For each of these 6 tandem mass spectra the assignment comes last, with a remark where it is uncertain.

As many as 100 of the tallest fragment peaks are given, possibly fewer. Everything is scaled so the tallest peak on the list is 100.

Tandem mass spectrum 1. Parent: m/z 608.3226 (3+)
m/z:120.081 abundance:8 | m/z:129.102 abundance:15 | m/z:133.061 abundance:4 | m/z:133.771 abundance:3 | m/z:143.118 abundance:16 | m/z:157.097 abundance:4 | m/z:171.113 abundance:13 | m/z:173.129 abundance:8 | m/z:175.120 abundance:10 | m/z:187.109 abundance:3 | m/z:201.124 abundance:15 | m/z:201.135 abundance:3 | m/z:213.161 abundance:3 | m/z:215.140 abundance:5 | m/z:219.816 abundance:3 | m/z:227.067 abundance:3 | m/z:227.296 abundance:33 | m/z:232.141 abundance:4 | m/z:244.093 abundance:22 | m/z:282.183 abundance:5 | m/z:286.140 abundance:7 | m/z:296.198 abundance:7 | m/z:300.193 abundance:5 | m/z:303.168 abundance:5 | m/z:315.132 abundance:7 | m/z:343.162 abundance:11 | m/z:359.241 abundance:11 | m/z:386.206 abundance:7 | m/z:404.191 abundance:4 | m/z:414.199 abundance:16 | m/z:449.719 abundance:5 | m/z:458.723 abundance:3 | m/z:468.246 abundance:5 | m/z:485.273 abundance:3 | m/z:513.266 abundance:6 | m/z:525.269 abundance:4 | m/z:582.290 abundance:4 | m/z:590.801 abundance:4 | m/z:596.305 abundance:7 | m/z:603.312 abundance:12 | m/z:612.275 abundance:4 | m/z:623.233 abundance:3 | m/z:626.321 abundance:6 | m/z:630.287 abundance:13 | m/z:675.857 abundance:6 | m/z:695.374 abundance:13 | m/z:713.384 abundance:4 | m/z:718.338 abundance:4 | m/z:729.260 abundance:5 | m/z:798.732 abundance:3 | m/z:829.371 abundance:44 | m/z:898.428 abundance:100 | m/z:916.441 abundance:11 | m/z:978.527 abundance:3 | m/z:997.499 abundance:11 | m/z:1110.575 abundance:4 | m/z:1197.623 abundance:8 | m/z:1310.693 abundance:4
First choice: no peptide assigned
Observed mass: 1821.946 Da

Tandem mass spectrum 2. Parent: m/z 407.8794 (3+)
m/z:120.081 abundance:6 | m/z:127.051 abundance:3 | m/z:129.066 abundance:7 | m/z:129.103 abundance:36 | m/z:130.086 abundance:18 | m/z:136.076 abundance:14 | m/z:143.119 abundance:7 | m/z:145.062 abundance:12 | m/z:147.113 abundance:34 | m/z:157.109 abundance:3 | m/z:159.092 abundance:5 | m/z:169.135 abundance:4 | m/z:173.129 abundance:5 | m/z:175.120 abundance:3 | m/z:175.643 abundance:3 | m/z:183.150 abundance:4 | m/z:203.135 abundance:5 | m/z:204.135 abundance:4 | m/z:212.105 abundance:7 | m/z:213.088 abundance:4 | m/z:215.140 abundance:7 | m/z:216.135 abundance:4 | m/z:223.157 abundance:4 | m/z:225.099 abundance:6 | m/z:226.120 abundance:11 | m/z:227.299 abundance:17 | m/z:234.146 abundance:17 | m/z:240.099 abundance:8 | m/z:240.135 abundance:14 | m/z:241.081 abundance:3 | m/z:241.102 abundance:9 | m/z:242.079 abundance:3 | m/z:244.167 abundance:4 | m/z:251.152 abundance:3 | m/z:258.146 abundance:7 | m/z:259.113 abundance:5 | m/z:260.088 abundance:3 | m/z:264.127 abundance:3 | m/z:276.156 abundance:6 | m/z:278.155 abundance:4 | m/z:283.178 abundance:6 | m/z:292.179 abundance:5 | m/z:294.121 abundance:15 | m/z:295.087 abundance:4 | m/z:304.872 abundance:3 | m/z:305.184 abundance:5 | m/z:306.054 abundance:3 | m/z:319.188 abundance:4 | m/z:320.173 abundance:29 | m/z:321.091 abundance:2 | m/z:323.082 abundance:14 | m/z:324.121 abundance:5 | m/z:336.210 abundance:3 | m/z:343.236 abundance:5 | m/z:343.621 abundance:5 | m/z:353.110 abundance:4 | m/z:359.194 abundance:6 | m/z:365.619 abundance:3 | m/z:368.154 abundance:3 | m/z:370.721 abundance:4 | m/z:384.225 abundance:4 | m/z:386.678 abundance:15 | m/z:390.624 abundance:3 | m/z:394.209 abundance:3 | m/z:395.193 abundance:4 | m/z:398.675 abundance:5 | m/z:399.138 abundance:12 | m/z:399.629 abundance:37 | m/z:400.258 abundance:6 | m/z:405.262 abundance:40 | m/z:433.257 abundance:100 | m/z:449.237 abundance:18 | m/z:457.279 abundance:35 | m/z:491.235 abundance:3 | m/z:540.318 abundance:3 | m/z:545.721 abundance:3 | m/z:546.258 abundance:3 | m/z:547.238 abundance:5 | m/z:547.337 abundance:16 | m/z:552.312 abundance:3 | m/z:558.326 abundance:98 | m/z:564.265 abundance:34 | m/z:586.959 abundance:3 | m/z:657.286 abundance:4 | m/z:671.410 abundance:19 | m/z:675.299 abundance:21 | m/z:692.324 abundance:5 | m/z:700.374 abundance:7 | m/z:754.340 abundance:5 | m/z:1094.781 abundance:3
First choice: RYLPQN[Deamidated]GSASK (confidence 0.99)
Explained intensity: 43% | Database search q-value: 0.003 | Observed mass: 1220.616 Da | Residues the ladder does not order: R1-Y2, G7-S8
Fragment annotation: 129.103 = y1-H2O; 130.086 = y1-NH3; 136.076 = Y immonium; 147.113 = y1; 216.135 = y2-H2O; 234.146 = y2; 242.079 = internal-N[Deamidated]GS-H2O; 260.088 = internal-N[Deamidated]GS; 292.179 = a2; 305.184 = y3; 320.173 = b2; 386.678 = y8-NH3(2+); 395.193 = y8(2+); 405.262 = a3; 433.257 = b3; 449.237 = y5; 546.258 = y6-H2O; 547.238 = y6-NH3; 564.265 = y6; 675.299 = y7-NH3; 692.324 = y7

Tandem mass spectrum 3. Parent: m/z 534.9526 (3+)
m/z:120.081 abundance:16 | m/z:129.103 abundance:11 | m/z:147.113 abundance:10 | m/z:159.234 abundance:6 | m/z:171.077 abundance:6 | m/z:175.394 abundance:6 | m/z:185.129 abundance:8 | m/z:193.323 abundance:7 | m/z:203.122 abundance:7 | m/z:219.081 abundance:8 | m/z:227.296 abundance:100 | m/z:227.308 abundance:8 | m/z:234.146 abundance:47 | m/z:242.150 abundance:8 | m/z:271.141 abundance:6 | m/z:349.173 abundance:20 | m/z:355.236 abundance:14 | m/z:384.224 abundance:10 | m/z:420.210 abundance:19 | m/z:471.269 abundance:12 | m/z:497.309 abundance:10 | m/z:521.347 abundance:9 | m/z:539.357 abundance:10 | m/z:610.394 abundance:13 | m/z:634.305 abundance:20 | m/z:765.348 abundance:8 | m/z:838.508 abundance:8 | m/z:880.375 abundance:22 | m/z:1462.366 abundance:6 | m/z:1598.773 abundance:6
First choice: QLLLAAIDMVDAN[Deamidated]SK (confidence 0.99)
Explained intensity: 52% | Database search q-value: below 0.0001 | Observed mass: 1601.836 Da | Residues the ladder does not order: Q1-L2, L4-A5, V10-D11
Fragment annotation: 129.103 = y1-H2O; 147.113 = y1; 185.129 = internal-LA; 234.146 = y2; 242.150 = b2; 349.173 = y3; 355.236 = b3; 420.210 = y4; 521.347 = b5-H2O; 539.357 = b5; 610.394 = b6; 634.305 = y6; 765.348 = y7; 838.508 = b8; 880.375 = y8

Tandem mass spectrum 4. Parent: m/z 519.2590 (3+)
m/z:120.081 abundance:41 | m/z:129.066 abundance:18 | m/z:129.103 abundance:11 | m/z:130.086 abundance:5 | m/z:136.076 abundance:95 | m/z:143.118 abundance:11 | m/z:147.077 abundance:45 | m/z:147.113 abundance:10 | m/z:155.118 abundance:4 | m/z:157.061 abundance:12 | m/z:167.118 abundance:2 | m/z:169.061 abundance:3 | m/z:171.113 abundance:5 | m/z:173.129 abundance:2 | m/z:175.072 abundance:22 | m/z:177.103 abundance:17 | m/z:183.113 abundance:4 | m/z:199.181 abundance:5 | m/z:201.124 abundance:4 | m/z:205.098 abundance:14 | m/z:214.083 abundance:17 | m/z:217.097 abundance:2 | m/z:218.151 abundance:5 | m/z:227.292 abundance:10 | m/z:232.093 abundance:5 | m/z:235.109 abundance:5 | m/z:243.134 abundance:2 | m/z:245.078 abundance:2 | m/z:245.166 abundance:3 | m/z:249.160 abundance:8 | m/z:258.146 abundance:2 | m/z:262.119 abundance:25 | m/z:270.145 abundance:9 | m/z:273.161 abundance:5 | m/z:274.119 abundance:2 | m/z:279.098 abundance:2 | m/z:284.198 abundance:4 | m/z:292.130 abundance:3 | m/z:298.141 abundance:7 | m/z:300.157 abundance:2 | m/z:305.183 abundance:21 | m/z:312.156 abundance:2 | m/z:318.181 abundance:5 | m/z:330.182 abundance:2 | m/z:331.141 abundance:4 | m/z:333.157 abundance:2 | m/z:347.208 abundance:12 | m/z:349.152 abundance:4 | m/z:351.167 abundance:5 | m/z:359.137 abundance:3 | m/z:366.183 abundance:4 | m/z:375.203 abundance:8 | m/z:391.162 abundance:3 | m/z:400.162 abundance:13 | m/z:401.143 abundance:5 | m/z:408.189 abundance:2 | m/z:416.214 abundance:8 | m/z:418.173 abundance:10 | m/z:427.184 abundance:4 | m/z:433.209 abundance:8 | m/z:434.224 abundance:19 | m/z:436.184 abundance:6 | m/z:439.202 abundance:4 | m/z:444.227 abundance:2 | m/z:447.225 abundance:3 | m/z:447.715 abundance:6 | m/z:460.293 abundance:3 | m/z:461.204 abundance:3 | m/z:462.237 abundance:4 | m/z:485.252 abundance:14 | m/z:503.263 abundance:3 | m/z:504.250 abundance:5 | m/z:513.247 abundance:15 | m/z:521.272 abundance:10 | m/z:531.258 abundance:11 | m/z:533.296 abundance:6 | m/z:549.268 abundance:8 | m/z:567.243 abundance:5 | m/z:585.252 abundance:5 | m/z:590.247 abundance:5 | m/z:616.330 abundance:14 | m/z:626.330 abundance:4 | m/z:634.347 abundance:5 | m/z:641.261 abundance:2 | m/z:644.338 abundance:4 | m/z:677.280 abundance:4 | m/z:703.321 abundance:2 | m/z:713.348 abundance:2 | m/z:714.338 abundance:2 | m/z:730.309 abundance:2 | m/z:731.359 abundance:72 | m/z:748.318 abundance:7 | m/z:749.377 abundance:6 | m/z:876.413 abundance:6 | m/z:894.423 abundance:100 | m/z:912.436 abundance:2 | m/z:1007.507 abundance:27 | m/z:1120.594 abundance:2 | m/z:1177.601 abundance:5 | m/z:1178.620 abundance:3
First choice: unknown
Observed mass: 1554.755 Da

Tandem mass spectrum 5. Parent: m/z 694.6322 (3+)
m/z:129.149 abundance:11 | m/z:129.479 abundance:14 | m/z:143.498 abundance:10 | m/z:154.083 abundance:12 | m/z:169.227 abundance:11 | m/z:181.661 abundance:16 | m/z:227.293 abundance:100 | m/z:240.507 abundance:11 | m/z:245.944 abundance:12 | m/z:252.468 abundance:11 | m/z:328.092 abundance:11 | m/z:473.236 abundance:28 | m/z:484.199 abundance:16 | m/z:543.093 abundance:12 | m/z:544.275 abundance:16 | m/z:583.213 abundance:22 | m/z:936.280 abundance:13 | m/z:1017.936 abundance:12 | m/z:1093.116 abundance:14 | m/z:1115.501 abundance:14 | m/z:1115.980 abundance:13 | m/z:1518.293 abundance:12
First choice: HNESDQQQAN[Deamidated]GEAQAPDNK (confidence 0.55)
Observed mass: 2080.875 Da
Fragment annotation: 473.236 = y4; 484.199 = b8(2+); 544.275 = y5; 583.213 = b5; 1115.501 = y11

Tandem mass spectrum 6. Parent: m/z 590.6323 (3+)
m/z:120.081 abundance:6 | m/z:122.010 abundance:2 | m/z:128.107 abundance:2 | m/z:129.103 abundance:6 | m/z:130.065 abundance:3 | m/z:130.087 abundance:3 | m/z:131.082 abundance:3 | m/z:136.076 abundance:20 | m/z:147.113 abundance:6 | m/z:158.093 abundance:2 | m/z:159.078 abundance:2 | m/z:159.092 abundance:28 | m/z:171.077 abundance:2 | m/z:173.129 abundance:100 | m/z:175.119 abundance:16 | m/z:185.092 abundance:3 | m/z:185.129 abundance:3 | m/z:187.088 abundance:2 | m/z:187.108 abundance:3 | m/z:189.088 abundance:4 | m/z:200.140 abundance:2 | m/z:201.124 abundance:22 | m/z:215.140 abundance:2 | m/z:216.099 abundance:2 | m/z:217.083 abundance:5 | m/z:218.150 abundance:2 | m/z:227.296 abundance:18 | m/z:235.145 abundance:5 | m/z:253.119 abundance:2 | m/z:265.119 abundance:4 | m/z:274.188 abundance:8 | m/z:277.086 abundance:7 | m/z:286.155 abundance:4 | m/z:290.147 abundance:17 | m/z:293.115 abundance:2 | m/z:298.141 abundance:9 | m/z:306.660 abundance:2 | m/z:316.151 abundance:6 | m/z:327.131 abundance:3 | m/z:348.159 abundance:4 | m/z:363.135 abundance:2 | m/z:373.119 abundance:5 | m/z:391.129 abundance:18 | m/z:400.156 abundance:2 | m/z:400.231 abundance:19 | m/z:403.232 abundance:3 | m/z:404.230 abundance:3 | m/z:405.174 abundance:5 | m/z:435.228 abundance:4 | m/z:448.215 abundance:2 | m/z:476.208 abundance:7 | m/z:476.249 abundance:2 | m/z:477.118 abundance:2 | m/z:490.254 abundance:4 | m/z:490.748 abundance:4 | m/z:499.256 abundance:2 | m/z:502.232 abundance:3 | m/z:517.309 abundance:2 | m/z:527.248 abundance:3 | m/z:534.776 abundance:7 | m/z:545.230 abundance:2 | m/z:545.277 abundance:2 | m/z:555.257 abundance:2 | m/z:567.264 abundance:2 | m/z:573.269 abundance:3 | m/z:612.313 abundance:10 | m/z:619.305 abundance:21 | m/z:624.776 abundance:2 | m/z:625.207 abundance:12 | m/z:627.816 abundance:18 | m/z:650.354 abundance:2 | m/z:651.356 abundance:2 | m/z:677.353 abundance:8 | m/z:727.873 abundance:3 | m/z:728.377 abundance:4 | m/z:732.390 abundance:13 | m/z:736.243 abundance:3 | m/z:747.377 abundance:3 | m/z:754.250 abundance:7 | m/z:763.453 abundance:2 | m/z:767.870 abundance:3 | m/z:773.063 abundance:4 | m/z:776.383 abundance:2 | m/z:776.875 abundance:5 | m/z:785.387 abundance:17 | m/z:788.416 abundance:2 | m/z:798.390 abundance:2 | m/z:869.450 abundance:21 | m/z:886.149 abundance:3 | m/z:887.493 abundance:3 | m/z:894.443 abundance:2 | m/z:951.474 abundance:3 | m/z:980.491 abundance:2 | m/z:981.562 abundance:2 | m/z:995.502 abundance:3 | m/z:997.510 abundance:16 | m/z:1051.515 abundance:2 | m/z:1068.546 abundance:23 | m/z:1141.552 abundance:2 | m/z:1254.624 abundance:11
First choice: SLN[Deamidated]TVWAQHLSEEVR (confidence 0.99)
Explained intensity: 58% | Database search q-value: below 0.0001 | Observed mass: 1768.875 Da | Residues the ladder does not order: S1-L2, S11-E12
Fragment annotation: 158.093 = y1-NH3; 159.092 = W immonium; 173.129 = a2; 175.119 = y1; 189.088 = internal-N[Deamidated]T-CO; 201.124 = b2; 217.083 = internal-N[Deamidated]T; 274.188 = y2; 286.155 = internal-VW; 298.141 = b3-H2O; 316.151 = b3; 403.232 = y3; 435.228 = y7(2+); 490.254 = y8-H2O(2+); 490.748 = y8-NH3(2+); 499.256 = y8(2+); 502.232 = internal-N[Deamidated]TVW; 534.776 = y9(2+); 619.305 = y5; 627.816 = y10(2+); 677.353 = y11(2+); 727.873 = y12(2+); 728.377 = y12(2+) 13C; 732.390 = y6; 776.383 = y13-H2O(2+); 776.875 = y13-NH3(2+); 785.387 = y13(2+); 798.390 = b14(2+); 869.450 = y7; 997.510 = y8; 1051.515 = y9-NH3; 1068.546 = y9; 1254.624 = y10

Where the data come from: The sample was prepared from Arabidopsis thaliana. Sample details: strain: Col-0; material: seedlings, 7-day-old; extract: streptavidin pull-down of biotinylated proteins, on-bead trypsin digest. Enzymatic digestion was performed using trypsin. These are HCD spectra acquired on Orbitrap Exploris 480.